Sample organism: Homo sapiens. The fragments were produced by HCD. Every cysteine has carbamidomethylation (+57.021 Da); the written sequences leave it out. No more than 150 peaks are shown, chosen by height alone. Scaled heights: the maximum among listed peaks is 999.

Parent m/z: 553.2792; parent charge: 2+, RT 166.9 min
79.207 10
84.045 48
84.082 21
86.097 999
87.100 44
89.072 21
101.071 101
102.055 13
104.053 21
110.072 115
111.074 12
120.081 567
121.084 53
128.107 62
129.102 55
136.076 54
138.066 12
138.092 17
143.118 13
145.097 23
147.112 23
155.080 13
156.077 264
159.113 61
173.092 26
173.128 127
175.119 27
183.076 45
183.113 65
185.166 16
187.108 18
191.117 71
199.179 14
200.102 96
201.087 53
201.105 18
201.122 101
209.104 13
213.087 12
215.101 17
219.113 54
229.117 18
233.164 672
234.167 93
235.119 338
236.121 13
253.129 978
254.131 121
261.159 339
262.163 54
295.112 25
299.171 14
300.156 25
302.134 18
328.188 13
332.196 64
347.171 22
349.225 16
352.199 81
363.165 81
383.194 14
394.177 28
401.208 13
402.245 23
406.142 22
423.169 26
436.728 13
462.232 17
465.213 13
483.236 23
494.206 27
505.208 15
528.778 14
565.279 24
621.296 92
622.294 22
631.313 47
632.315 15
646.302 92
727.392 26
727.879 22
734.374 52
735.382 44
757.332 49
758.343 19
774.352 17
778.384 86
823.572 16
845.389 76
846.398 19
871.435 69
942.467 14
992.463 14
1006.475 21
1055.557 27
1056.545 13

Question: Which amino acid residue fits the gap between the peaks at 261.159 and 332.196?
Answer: The match is alanine (A): gap 71.037, residue mass 71.037.

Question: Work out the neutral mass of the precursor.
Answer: 1104.544 Da; that is (m/z − 1.00728) times 2.

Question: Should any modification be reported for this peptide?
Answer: No reportable modification.

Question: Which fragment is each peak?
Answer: 156.077: y1 | 253.129: y2 | 352.199: y3 | 483.236: y4 | 646.302: y5 | 774.352: y6 | 845.389: y7 | 992.463: y8 | 261.159: b2 | 332.196: b3 | 138.066: y1-H2O | 235.119: y2-H2O | 757.332: y6-NH3 | 233.164: a2 | 191.117: int(FA-CO) | 200.102: int(AQ) | 219.113: int(FA) | 295.112: int(YM) | 347.171: int(FAQ) | 363.165: int(AQY) | 394.177: int(YMV) | 423.169: int(QYM) | 494.206: int(AQYM) | 84.045: Q-NH3 immonium | 86.097: L/I immonium | 101.071: Q immonium | 104.053: M immonium | 110.072: H immonium | 120.081: F immonium | 136.076: Y immonium | 87.100: L/I immonium isotope | 111.074: H immonium isotope | 121.084: F immonium isotope | 201.105: int(AQ) isotope | 234.167: a2 isotope | 236.121: y2-H2O isotope | 254.131: y2 isotope | 262.163: b2 isotope | 846.398: y7 isotope

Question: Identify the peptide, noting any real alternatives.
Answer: {"IFAQYMVPH": 0.99}